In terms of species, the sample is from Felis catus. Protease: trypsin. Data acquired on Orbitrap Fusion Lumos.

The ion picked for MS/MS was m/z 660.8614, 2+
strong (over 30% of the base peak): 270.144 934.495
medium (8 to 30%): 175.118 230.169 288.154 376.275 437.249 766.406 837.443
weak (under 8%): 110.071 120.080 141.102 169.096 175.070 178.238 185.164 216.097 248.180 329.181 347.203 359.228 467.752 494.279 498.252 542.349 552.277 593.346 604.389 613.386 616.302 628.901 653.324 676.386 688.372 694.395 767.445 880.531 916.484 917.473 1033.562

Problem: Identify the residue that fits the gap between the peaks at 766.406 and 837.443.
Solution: Between the peaks lies a gap of 71.037, matching alanine (A), for which the residue mass is 71.037.

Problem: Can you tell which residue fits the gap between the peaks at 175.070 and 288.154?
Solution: A gap of 113.084 fits leucine or isoleucine (L/I), residue mass 113.084.

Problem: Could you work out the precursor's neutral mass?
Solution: Applying (m/z − 1.00728) × 2 yields 1319.708 Da.

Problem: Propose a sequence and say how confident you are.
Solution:
* SSLVPALTDYVR: very high

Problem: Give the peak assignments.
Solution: internal PA-CO (141.102), internal PA (169.096), b2 (175.070), y1 (175.118), b3-H2O (270.144), b3 (288.154), y3 (437.249), y8++ (467.752), internal PALTD (498.252), y4 (552.277), y5 (653.324), y6 (766.406), y7 (837.443), y8-H2O (916.484), y8-NH3 (917.473), y8 (934.495), y9 (1033.562)

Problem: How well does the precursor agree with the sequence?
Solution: The calculated value is m/z 660.8615, and the resulting error is -0.2 ppm.

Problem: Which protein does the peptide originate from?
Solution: CutA divalent cation tolerance homolog (CUTA, A0ABI8AFD8), residues 133 to 144.

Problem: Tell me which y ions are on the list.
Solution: y1, y3, y4, y5, y6, y7, y8 and y9.

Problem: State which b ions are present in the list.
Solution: b2 and b3.